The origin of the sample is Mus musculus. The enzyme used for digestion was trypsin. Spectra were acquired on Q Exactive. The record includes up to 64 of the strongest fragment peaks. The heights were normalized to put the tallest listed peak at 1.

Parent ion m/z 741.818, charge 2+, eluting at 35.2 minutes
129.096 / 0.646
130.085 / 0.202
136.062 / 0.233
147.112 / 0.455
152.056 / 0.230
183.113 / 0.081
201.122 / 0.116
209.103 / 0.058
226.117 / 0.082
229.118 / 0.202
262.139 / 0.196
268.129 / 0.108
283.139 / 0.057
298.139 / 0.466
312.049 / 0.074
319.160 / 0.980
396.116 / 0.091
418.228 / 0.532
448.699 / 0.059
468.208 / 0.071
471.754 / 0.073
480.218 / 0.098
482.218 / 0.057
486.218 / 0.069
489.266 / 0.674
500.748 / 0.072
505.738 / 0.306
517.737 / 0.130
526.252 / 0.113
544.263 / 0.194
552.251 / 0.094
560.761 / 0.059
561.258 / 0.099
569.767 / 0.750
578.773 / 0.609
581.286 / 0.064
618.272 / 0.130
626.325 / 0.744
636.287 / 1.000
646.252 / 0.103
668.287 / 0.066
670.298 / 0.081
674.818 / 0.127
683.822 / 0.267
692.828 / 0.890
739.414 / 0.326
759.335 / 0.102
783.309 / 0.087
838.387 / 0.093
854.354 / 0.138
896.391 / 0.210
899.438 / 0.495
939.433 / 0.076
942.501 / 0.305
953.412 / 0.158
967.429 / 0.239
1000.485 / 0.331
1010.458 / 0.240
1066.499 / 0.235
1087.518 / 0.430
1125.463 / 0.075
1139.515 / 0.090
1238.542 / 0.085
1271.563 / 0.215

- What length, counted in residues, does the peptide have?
  Number of residues: 13.

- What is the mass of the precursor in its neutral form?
  M = (m/z − 1.00728) × 2 = 1481.621 Da.

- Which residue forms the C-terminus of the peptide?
  K (lysine).

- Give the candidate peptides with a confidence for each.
  LDS(+79.97)STC(+57.02)LHAVGDK
Confidence: almost certain, 99%

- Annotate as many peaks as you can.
  y12-H3PO4++ 636.29, y3 319.16, precursor-H3PO4++ 692.83, y6 626.33, y5 489.27, y11-H3PO4++ 578.77, y4 418.23, y8 899.44, b3-H3PO4 298.14, y1 147.11, y10 1087.52, y9 1000.49, y7 739.41, b9-H3PO4 967.43, b10-H3PO4 1066.50, y12-H3PO4 1271.56, b8-H3PO4 896.39, y1-NH3 130.09, b2 229.12, y2 262.14, y10++ 544.26, a2 201.12, b6-H3PO4 646.25, b7-H3PO4 759.34, b3 396.12, b12-H3PO4 1238.54, y9++ 500.75, b5-H3PO4 486.22, b8-H3PO4++ 448.70, int(HA) 209.10, int(C(+57.02)LHA) 482.22

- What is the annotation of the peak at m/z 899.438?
  What appears at m/z 899.438 is y8, namely the last 8 residues (CLHAVGDK), charge 1+.